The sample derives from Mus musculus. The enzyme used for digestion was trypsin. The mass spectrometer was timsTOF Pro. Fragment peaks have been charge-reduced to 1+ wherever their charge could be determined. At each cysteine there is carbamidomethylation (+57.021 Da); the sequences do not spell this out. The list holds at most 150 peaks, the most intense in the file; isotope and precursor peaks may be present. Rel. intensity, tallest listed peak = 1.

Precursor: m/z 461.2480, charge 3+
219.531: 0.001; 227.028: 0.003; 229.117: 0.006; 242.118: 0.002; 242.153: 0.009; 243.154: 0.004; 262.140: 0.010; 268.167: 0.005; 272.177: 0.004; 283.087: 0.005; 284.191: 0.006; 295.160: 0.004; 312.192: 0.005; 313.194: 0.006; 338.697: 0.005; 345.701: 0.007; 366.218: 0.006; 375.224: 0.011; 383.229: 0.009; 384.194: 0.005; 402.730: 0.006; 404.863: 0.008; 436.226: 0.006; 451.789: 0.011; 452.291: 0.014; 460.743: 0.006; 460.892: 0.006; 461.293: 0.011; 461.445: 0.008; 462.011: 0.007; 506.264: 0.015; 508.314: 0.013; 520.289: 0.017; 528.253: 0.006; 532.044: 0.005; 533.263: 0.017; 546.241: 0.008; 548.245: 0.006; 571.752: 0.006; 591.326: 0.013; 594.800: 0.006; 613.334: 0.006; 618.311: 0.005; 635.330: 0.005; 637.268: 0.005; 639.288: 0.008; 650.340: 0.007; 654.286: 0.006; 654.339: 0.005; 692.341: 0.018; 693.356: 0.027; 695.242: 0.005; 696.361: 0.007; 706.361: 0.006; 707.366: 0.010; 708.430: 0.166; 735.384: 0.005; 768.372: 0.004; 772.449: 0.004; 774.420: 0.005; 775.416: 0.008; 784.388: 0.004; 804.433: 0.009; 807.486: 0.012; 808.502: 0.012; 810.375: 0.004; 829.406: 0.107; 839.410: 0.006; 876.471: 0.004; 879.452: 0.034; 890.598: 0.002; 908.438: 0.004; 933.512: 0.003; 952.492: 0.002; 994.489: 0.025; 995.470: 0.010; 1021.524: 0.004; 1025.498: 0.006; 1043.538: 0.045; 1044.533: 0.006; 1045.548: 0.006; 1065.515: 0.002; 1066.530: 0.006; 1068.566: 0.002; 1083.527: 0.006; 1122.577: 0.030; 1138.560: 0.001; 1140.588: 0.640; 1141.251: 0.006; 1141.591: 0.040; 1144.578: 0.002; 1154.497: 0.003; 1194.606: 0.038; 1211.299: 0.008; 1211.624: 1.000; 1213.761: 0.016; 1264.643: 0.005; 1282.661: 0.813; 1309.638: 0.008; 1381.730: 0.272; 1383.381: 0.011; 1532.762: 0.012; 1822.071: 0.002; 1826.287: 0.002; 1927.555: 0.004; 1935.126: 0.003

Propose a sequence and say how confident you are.
VAAPK(+86.04)HWMLDK (prob. 90%)

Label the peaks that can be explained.
y9 (1211.62) | y10 (1282.66) | y8 (1140.59) | precursor (1381.73) | y6 (829.41) | y7 (1043.54) | y8 13C (1141.59) | y9-NH3 (1194.61) | int PK(+86.04)HWML (879.45) | y8-H2O (1122.58) | y5 (692.34) | int APK(+86.04)H (520.29) | y4 (506.26) | y3 (375.22) | y2 (262.14) | b3 (242.15) | int APK(+86.04) (383.23) | int WMLD (546.24) | b6^2 (345.70) | int LD (229.12) | y7 13C (1044.53) | b10^2 (618.31) | int PK(+86.04) (312.19) | int PK(+86.04)HW (635.33) | b5-H2O^2 (268.17) | y10-H2O (1264.64) | b7 (876.47)

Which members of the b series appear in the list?
b3, b6, b7 and b10.

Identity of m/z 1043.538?
The peak at m/z 1043.538 is assigned to y7, which represents the last 7 residues (KHWMLDK), charge 1+.

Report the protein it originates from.
Small ribosomal subunit protein eS4 (Rps4x, P62702), residues 12 to 22.

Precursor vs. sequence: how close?
The calculated m/z equals 461.2481; accordingly, the error equals -0.2 ppm.